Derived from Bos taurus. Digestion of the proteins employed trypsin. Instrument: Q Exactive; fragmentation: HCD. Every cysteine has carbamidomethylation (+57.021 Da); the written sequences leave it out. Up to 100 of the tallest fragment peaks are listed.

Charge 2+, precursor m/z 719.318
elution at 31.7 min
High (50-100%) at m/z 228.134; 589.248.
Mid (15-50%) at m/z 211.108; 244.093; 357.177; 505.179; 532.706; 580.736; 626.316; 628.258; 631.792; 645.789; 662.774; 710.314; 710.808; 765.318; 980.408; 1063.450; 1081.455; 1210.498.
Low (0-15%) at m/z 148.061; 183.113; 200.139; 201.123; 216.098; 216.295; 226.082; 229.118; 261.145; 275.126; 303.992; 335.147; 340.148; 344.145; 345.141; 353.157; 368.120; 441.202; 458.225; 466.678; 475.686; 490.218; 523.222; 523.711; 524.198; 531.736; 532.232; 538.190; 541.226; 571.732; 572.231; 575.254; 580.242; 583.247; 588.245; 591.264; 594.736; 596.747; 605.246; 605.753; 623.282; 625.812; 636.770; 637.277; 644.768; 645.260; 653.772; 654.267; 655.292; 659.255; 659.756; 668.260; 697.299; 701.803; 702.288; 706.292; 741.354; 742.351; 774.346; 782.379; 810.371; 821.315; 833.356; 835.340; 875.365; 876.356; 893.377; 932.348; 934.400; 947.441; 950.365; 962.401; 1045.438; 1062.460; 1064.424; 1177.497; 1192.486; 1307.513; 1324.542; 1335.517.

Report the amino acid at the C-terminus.
Glutamate, E.

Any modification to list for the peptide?
Negative.

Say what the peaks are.
- 148.061: y1
- 200.139: a2
- 201.123: internal DL-CO
- 211.108: b2-NH3
- 216.098: internal SQ
- 226.082: internal NE-H2O
- 228.134: b2
- 229.118: internal DL
- 244.093: internal NE
- 261.145: y2
- 275.126: internal HH
- 335.147: internal SQH-H2O
- 340.148: b3-NH3
- 344.145: internal DDL
- 345.141: internal NET
- 353.157: internal SQH
- 357.177: b3
- 368.120: internal HDD
- 441.202: b4-NH3
- 458.225: b4
- 490.218: internal SQHH
- 505.179: internal HHDD
- 523.222: b9-NH3(2+)
- 531.736: b9(2+)
- 541.226: y9(2+)
- 580.242: b10-H2O(2+)
- 580.736: b10-NH3(2+)
- 589.248: b10(2+)
- 596.747: y10-H2O(2+)
- 605.753: y10(2+)
- 628.258: y5
- 637.277: b11-NH3(2+)
- 645.789: b11(2+)
- 653.772: y11-H2O(2+)
- 654.267: y11-NH3(2+)
- 662.774: y11(2+)
- 710.314: precursor-H2O(2+)
- 710.808: precursor-NH3(2+)
- 765.318: y6
- 782.379: a7
- 810.371: b7
- 875.365: y7-H2O
- 876.356: y7-NH3
- 893.377: y7
- 947.441: b8
- 962.401: y8-H2O
- 980.408: y8
- 1045.438: b9-NH3
- 1062.460: b9
- 1063.450: y9-H2O
- 1064.424: y9-NH3
- 1081.455: y9
- 1177.497: b10
- 1192.486: y10-H2O
- 1210.498: y10
- 1307.513: y11-NH3
- 1324.542: y11

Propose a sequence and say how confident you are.
INETSQHHDDLE
Certainty: 99%

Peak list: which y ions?
y1, y2, y5, y6, y7, y8, y9, y10 and y11.

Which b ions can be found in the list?
b2, b3, b4, b7, b8, b9, b10 and b11.

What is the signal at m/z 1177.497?
The peak at m/z 1177.497 is the ion b10, which here means the first 10 residues (INETSQHHDD), charge 1+.